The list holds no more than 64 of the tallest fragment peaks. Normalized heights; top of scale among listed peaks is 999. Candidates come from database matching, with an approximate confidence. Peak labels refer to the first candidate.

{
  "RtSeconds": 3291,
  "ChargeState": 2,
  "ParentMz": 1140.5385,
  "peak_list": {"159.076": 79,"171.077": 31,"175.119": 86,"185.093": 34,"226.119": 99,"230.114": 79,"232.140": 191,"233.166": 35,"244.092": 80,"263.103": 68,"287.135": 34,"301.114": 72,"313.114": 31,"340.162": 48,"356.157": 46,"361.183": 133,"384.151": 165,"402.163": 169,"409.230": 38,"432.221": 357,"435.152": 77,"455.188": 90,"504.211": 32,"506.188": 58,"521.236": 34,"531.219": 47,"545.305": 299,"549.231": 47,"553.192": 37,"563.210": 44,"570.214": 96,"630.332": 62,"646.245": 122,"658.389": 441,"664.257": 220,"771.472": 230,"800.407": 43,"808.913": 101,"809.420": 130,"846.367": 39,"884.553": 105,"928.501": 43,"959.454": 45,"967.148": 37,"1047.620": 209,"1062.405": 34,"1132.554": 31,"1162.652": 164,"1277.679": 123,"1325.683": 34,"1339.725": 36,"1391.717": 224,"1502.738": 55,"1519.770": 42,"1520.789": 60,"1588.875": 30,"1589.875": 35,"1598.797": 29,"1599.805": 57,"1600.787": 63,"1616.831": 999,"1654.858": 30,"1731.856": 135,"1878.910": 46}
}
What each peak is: 175.119 y1 +R, 232.140 y2 +G, 361.183 y3 +E, 432.221 y4 +A, 545.305 y5 +L, 658.389 y6 +L, 771.472 y7 +I, 884.553 y8 +L, 1047.620 y9 +Y, 1162.652 y10 +D, 1277.679 y11 +D, 1391.717 y12 +N, 1519.770 y13 +Q, 159.076 b2 +TG, 630.332 y11-H2O²⁺, 1502.738 y13-NH3, 263.103 int DF, 435.152 int GDFD
ID: TGPGDFDAQNDDYLILLAEGR (prob. 0.99)
Modified residues: none
Elemental formula: C99H150N26O36
Theoretical neutral mass: 2279.0706 Da
Precursor error: -3.6 ppm
Explained intensity: 43%
Bonds covered: 14 of 20
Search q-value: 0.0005
Measured neutral mass: 2279.062 Da
Stretches of unproven order: T1-G2, P3-A8

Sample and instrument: Protease used: trypsin. Acquisition instrument: Q Exactive.